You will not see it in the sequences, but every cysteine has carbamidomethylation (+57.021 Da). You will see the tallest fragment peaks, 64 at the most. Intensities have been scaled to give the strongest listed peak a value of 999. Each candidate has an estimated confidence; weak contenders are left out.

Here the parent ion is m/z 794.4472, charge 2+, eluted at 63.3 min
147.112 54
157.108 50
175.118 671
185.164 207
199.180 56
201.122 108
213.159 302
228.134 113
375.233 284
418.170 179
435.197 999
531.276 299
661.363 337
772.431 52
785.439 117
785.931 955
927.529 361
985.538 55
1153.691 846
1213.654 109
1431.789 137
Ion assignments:
435.197,b3
785.931,prec-17^2+
1153.691,y10
175.118,y1
927.529,y8
661.363,b5
213.159,internal-LV
375.233,y3
185.164,internal-LV-28
418.170,b3-17
1431.789,y12
785.439,prec-18^2+
228.134,internal-NL
1213.654,b10
201.122,internal-TV
985.538,b8
157.108,y1-18
Suggested sequence: RYDLIPNLVETVR
ID confidence: 0.99
Runners-up: none
Mods: none; Explained intensity: 93%; Observed mass: 1586.880 Da

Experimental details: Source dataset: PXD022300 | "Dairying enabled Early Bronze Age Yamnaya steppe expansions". Experimental condition: organism: Homo sapiens; material: dental calculus (ancient). Enzyme: trypsin. Instrument = Q Exactive HF.